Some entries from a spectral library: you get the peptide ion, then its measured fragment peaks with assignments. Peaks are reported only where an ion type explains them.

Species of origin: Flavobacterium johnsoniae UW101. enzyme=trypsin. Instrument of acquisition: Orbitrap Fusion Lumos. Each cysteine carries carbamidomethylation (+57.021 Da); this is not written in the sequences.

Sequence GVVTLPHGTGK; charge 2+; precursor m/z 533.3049
110.071  7 Imm-H;
129.102  73 a2;
130.086  6 y1-17;
147.112  8 y1;
157.097  26 b2;
173.128  8 VT-28 internal;
183.112  11 VT-18 internal;
183.149  4 LP-28 internal;
186.124  5 y2-18;
201.123  17 VT internal;
211.143  9 LP internal;
235.118  8 PH internal;
256.165  12 b3;
339.203  14 b4-18;
357.213  7 b4;
362.203  15 y4;
393.189  4 PHGT internal;
450.208  7 PHGTG internal;
452.286  7 b5-18;
455.261  9 y9^2;
499.263  12 y5;
578.305  19 y6-18;
596.314  100 y6;
709.395  22 y7;
810.444  51 y8;
891.500  5 y9-18;
909.513  31 y9
Estimated confidence: very high

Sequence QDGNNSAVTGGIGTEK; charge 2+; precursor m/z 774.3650
130.086  16 y1-17;
147.112  29 y1;
227.066  11 b2-17;
244.092  17 b2;
276.155  12 y2;
377.203  15 y3;
398.130  15 b4-17;
434.223  47 y4;
512.172  23 b5-17;
599.205  14 b6-17;
604.330  18 y6;
643.340  16 y7-18;
661.350  58 y7;
762.397  100 y8;
765.361  57 precursor-18^2;
861.465  68 y9;
932.506  56 y10;
1019.536  36 y11;
1304.646  19 y14
Estimated confidence: very high

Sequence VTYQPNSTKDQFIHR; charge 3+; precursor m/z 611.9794
173.128  18 a2;
175.118  10 y1;
183.113  4 b2-18;
201.123  15 b2;
212.102  9 PN internal;
237.123  12 TY-28 internal;
247.107  2 TY-18 internal;
265.118  4 TY internal;
292.129  20 YQ internal;
299.136  4 PNS internal;
312.177  8 y2;
346.176  6 b3-18;
393.176  3 TYQ internal;
425.261  6 y3;
528.277  4 PNSTK internal;
557.292  3 y9-18^2;
566.299  6 y9^2;
572.330  7 y4;
614.812  4 y10-17^2;
623.319  8 y10^2;
643.306  5 PNSTKD internal;
662.840  5 y11-18^2;
663.334  14 y11-17^2;
671.846  100 y11^2;
700.388  14 y5;
726.870  11 y12-18^2;
727.365  27 y12-17^2;
808.899  2 y13-17^2;
809.396  2 y13-17^2 13C;
815.414  18 y6;
817.408  13 y13^2;
859.420  2 y14-17^2;
867.930  12 y14^2;
943.509  10 y7;
1044.556  9 y8;
1131.591  12 y9;
1228.600  2 y10-17;
1245.626  4 y10;
1325.655  5 y11-17;
1342.682  31 y11
Estimated confidence: very high